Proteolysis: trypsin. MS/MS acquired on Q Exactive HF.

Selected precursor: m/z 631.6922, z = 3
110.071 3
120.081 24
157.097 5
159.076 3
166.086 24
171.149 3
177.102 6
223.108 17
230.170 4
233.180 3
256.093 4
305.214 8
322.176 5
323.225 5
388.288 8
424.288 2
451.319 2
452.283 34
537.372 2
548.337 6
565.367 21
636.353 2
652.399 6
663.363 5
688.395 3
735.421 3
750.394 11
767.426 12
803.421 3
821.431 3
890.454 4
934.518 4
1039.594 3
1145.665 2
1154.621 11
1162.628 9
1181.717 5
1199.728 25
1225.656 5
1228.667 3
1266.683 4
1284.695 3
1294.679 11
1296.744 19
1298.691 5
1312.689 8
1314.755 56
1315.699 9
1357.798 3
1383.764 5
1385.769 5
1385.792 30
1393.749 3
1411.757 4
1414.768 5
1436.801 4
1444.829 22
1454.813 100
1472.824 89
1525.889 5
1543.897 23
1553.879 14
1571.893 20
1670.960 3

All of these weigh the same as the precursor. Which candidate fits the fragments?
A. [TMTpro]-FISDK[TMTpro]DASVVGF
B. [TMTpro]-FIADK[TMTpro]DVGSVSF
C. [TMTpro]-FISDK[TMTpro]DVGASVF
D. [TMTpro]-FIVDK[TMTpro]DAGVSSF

Answer A: [TMTpro]-FISDK[TMTpro]DASVVGF.

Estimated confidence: 0.99
Interpreted peaks:
imm F 120.081
internal VG 157.097
internal AS 159.076
y1 166.086
y2 223.108
tag ion 305.214
y3 322.176
a1 424.288
b1 452.283
a2 537.372
internal DK[TMTpro] 548.337
b2 565.367
b3 652.399
internal DK[TMTpro]D 663.363
internal SDK[TMTpro]D 750.394
b4 767.426
b5-H2O 1181.717
b5 1199.728
b6-H2O 1296.744
b6 1314.755
a7 1357.798
b7 1385.792
a8 1444.829
b8-H2O 1454.813
b8 1472.824
a9 1543.897
b9-H2O 1553.879
b9 1571.893
b10 1670.960